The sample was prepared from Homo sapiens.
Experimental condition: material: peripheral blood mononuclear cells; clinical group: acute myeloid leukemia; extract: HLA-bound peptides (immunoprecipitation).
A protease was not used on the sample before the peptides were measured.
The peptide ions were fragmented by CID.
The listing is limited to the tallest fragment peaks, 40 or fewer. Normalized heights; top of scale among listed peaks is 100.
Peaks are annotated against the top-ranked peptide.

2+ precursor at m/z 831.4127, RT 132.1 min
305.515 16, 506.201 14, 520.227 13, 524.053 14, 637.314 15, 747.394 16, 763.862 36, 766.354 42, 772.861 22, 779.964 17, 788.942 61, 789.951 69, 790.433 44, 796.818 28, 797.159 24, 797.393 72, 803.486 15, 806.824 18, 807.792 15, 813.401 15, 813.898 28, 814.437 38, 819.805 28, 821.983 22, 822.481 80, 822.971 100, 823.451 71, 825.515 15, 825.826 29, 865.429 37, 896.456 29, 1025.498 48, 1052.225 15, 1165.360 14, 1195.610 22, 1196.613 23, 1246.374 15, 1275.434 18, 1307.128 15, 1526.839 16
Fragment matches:
- y6, 637.314
- b14-H2O^2, 763.862
- y7, 766.354
- b14^2, 772.861
- b7, 797.393
- y8, 865.429
- b8, 896.456
- b9, 1025.498
- b11, 1195.610
- b11+i, 1196.613
Proposed peptide: IHDNFGIVEGLM[Oxidation]TTV
Confidence: 0.90
Cleavages seen: 5 of 14
Source protein: Glyceraldehyde-3-phosphate dehydrogenase (GAPDH, P04406)
Protein positions: 164-178
Species: Homo sapiens
Precursor neutral mass: 1660.811 Da
Order not shown by the fragments: I1-I7, G10-L11, M12-T14